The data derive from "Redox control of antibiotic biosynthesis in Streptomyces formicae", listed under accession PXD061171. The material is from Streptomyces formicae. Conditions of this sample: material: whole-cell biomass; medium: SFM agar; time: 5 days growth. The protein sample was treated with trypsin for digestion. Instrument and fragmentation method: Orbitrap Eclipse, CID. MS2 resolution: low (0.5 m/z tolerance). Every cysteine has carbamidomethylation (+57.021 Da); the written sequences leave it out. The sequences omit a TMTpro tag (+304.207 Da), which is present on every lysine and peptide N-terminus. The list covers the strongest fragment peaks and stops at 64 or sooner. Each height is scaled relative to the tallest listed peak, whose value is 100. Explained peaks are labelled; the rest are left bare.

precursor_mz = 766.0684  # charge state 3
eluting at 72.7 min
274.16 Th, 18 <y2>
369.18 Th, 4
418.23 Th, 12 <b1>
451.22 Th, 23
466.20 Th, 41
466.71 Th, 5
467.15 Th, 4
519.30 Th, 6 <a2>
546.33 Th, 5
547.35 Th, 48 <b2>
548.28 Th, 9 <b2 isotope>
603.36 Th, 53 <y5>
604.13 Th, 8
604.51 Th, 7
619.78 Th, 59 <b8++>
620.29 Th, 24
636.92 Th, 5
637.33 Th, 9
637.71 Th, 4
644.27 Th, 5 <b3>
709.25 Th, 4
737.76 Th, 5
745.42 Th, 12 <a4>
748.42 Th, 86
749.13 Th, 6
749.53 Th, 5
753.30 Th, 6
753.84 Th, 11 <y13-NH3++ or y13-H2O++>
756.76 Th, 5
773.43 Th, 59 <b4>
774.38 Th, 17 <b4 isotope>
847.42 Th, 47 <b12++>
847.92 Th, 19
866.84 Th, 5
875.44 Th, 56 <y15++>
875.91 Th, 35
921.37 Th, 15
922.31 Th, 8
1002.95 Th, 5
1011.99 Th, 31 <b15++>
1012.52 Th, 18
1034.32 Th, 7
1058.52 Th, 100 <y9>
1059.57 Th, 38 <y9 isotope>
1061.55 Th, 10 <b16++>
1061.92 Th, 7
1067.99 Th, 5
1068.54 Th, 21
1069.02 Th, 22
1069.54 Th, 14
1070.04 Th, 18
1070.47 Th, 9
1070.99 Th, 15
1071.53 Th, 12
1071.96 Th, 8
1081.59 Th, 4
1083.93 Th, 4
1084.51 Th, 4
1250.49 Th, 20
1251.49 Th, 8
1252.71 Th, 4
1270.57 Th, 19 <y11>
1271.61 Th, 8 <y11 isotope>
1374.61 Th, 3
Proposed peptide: LEPEPRPDGPWDISEVR
Conf.: near certain
Modifications: only the fixed ones
Molecular formula: C96[13C]7H159N25[15N]2O32
Error: +0.6 ppm
Bonds covered: 9 of 16
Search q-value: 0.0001
From protein: DUF3710 domain-containing protein (KY5_5998, A0A291QHM4)
Organism: Streptomyces formicae
Measured neutral mass: 2295.183 Da
Order not fixed by the main ion series: P5-R6, P7-D8, G9-D12, I13-E15